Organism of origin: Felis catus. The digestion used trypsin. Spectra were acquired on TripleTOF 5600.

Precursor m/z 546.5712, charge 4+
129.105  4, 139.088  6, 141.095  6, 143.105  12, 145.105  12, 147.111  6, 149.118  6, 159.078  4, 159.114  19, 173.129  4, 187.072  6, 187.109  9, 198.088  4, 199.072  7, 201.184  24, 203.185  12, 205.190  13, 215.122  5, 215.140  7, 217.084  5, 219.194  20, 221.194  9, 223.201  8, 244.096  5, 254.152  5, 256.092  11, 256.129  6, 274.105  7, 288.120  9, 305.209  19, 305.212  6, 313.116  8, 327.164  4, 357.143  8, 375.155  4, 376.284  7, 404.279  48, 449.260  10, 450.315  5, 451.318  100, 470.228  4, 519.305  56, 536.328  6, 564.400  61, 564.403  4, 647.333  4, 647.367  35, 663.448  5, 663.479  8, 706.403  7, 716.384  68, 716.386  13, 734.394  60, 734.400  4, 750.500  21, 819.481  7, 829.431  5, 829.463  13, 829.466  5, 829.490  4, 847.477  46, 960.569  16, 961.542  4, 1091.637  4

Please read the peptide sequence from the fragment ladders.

Converting the precursor at m/z 546.5712 (4+) to neutral mass gives 2182.256 Da.

y series, reading in from the C-terminus, initial value water plus a proton (19.018):
y1 451.318: +432.300 = K(+304.21)
y2 564.403: +113.085 = L/I
y3 663.479: +99.076 = V
y4 750.500: +87.021 = S
From the final y ion to the full peptide (MH+): 1432.76 = a gap, not read here

b series, read from the N-terminus, beginning at a proton (1.007):
b1 404.279: +403.272 = V with the terminal +304.21
b2 519.305: +115.026 = D
b3 647.367: +128.062 = Q
b4 734.400: +87.033 = S
b5 847.477: +113.077 = L/I
b6 960.569: +113.092 = L/I

From b 960.569, y 750.500 and the neutral mass: 473.20 = a gap, not read here

These singly charged ions give only part of the sequence: (+304.21)-VDQSLL(473.20 Da)SVLK(+304.21). L is written for L/I.

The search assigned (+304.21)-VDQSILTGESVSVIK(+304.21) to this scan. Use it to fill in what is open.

Gap 473.20 -> TGESV (473.212)
Its calculated mass is 2182.267 Da, and the precursor gives 2182.256.

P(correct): 0.99
What each peak is:
internal GES-H2O: 256.092
internal GES: 274.105
internal TGE: 288.120
intact tag: 305.212
a1: 376.284
b1: 404.279
y1: 451.318
b2: 519.305
y2: 564.403
b3: 647.367
y3: 663.479
a4: 706.403
b4-H2O: 716.386
b4: 734.400
y4: 750.500
b5-H2O: 829.466
b5: 847.477
b6: 960.569